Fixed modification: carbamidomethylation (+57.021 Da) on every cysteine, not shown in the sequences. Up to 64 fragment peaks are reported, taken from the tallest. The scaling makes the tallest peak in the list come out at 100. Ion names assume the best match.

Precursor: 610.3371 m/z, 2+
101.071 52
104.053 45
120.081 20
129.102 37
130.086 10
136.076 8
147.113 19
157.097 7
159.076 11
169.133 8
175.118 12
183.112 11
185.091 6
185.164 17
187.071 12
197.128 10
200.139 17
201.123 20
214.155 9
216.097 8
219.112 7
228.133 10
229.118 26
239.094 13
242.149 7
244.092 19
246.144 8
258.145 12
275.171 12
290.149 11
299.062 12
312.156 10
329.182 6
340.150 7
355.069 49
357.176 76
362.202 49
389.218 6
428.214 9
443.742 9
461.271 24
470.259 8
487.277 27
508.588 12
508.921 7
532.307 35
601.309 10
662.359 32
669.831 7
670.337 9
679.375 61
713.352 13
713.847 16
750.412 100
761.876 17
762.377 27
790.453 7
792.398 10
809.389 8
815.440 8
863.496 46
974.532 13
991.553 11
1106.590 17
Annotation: 147.113: y1 +K, 275.171: y2 +Q, 362.202: y3 +S, 461.271: y4 +V, 532.307: y5 +A, 679.375: y6 +F, 750.412: y7 +A, 863.496: y8 +L, 991.553: y9 +Q, 1106.590: y10 +D, 229.118: b2 +LD, 357.176: b3 +Q, 470.259: b4 +L, 129.102: y1-H2O, 130.086: y1-NH3, 258.145: y2-NH3, 974.532: y9-NH3, 487.277: y9-H2O++, 340.150: b3-NH3, 201.123: a2, 329.182: a3, 214.155: QL-CO internal, 216.097: SQ internal, 219.112: AF internal, 242.149: QL internal, 244.092: DQ internal, 290.149: AFA internal, 389.218: AFAV internal, 428.214: DQLA internal, 101.071: imm(Q), 120.081: imm(F)
Interpretation: LDQLAFAVSQK, 99%
PTMs: none; Chemical formula: C55H90N14O17; Calculated monoisotopic mass: 1218.6608 Da; Error: -1.0 ppm; Intensity explained: 63%; Backbone bonds with an ion: 10 of 10; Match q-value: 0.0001; Order not fixed by the main ion series: none

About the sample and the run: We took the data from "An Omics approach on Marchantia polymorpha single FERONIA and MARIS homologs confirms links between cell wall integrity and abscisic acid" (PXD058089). The sample was sourced from Marchantia polymorpha. The proteins were cleaved with trypsin. Fragmentation by HCD; spectra measured on Q Exactive Plus.